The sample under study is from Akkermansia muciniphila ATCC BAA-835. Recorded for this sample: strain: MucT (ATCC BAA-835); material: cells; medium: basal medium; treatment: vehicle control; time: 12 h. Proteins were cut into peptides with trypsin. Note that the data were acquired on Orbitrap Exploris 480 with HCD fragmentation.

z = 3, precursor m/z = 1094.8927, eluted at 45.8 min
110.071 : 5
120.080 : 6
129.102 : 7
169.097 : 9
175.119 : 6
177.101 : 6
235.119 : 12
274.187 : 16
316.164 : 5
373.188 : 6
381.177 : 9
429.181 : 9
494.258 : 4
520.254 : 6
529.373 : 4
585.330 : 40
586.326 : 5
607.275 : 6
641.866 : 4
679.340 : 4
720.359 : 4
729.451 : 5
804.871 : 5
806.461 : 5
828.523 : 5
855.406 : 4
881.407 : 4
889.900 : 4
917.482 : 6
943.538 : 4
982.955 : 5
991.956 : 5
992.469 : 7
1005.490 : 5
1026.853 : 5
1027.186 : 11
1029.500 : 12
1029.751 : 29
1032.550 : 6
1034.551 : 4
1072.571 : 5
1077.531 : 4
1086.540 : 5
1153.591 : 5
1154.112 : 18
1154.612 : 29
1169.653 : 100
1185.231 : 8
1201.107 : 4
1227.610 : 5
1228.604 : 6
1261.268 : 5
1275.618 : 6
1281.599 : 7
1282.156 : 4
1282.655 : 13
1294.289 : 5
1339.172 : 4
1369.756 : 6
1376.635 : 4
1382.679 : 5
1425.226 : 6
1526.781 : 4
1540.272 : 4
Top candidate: GFPAFSIYGKDVQDATDTSIPEDVAEKILR, 0.90
Calculated mass: 3281.6456 Da
Mass error: +3.3 ppm
Organism: Akkermansia muciniphila
Explained peaks: y1 (175.119), y4 (529.373), y6 (729.451), y7 (828.523), y8 (943.538), y10 (1169.653), y10 2+ (585.330), y11 2+ (641.866), y12 (1369.756), y23 2+ (1282.156), y28 3+ (1026.853), b4 (373.188), b5 (520.254), b6 (607.275), b7 (720.359), b12 (1282.655), b19-H2O 2+ (991.956), b19-NH3 2+ (992.469), a2 (177.101), internal PA (169.097), internal FPA (316.164), internal PAFSIY (679.340), immonium F (120.080), y28 3+ iso1 (1027.186)